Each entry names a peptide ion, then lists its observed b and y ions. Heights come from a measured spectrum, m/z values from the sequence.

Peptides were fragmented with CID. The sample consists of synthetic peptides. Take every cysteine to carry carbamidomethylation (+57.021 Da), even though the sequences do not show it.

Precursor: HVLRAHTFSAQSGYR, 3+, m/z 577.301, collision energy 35
237.135 = 12 = b2
338.182 = 1 = y2
357.712 = 6 = b6^2
395.204 = 2 = y3
408.235 = 11 = b7^2
458.220 = 4 = y8^2
482.236 = 19 = y4
506.320 = 3 = b4
508.743 = 1 = y9^2
525.286 = 8 = b9^2
560.804 = 11 = b10^2
610.294 = 8 = y5
624.833 = 5 = b11^2
668.349 = 5 = b12^2
681.331 = 13 = y6
690.842 = 4 = y12^2
696.860 = 2 = b13^2
714.416 = 8 = b6
747.384 = 100 = y13^2
768.363 = 46 = y7
778.392 = 7 = b14^2
796.918 = 45 = y14^2
915.432 = 12 = y8
1016.480 = 3 = y9

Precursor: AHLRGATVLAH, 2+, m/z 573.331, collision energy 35
209.103 = 5 = b2
227.114 = 13 = y2
322.187 = 1 = b3
340.198 = 8 = y3
403.735 = 8 = b8^2
439.266 = 3 = y4
460.277 = 20 = b9^2
469.283 = 2 = y9^2
478.288 = 3 = b4
495.796 = 25 = b10^2
537.812 = 2 = y10^2
540.314 = 2 = y5
606.347 = 3 = b6
668.373 = 2 = y7
707.395 = 3 = b7
806.463 = 20 = b8
824.474 = 2 = y8
919.547 = 39 = b9
937.558 = 3 = y9
990.584 = 100 = b10

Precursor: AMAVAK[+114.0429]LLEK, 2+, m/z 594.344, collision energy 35
203.085 = 18 = b2
274.122 = 32 = b3
276.155 = 20 = y2
373.190 = 15 = b4
389.239 = 21 = y3
400.228 = 3 = b7^2
408.253 = 9 = y6^2
444.228 = 22 = b5
456.770 = 5 = b8^2
457.787 = 10 = y7^2
493.306 = 98 = y8^2
502.324 = 27 = y4
558.826 = 9 = y9^2
686.365 = 17 = b6
744.461 = 43 = y5
799.449 = 16 = b7
815.499 = 100 = y6
912.534 = 44 = b8
914.567 = 37 = y7
985.604 = 33 = y8
1041.576 = 33 = b9